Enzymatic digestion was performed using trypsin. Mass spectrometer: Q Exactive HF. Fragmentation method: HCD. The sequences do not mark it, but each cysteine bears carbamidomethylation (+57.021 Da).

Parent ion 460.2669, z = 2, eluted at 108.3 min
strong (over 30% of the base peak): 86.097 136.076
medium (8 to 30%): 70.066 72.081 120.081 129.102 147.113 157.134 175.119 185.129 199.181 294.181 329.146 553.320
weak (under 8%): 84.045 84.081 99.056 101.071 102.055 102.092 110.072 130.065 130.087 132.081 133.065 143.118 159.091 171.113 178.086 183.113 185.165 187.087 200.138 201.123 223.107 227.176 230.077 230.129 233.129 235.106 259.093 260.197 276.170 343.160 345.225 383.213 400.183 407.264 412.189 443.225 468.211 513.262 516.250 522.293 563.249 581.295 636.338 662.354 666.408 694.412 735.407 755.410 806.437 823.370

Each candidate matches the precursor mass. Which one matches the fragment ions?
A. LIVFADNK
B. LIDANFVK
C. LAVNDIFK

Choice C, LAVNDIFK. Matched b and y ion counts: 3 for A, 3 for B and 9 for C.

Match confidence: 99%
Fragment ions: 72.08 -> immonium V, 84.08 -> immonium K-NH3, 86.10 -> immonium L/I, 120.08 -> immonium F, 129.10 -> y_1-H2O, 130.09 -> y_1-NH3, 143.12 -> internal AV-CO, 147.11 -> y_1, 157.13 -> a_2, 171.11 -> internal AV, 185.13 -> b_2, 230.08 -> internal ND, 276.17 -> y_2-H2O, 294.18 -> y_2, 329.15 -> internal VND, 343.16 -> internal NDI, 400.18 -> internal AVND, 407.26 -> y_3, 513.26 -> b_5, 522.29 -> y_4, 636.34 -> y_5, 735.41 -> y_6, 755.41 -> b_7-H2O, 806.44 -> y_7